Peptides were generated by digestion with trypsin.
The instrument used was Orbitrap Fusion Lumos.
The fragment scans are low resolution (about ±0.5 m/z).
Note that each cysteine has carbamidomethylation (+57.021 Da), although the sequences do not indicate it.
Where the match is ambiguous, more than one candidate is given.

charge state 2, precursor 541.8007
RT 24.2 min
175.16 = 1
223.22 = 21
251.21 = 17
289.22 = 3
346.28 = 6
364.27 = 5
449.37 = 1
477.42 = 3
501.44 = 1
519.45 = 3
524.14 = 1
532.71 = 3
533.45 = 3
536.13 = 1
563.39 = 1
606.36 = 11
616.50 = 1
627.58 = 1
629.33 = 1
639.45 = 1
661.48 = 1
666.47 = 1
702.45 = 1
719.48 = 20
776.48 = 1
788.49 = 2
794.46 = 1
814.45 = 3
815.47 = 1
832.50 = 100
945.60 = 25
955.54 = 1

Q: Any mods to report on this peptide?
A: No, there is none to report.

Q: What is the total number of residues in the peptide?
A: Residues: 9.

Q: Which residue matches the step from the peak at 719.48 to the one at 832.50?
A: The peaks are 113.02 apart, matching leucine or isoleucine (L/I) with residue mass 113.08.

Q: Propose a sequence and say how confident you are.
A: {"HILISTENR": "99%"}

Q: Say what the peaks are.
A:
m/z 175.16: y1
m/z 223.22: a2
m/z 251.21: b2
m/z 289.22: y2
m/z 346.28: b3-H2O
m/z 364.27: b3
m/z 477.42: b4
m/z 519.45: y4
m/z 532.71: parent-H2O^2+
m/z 606.36: y5
m/z 719.48: y6
m/z 794.46: b7
m/z 814.45: y7-H2O
m/z 832.50: y7
m/z 945.60: y8

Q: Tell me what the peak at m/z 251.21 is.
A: The peak at m/z 251.21 is assigned to b2, which represents the first 2 residues (HI), charge 1+.

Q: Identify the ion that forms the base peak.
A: Assignment for m/z 832.50: y7, i.e. the last 7 residues (LISTENR), charge 1+.

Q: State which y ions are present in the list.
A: y1, y2, y4, y5, y6, y7 and y8.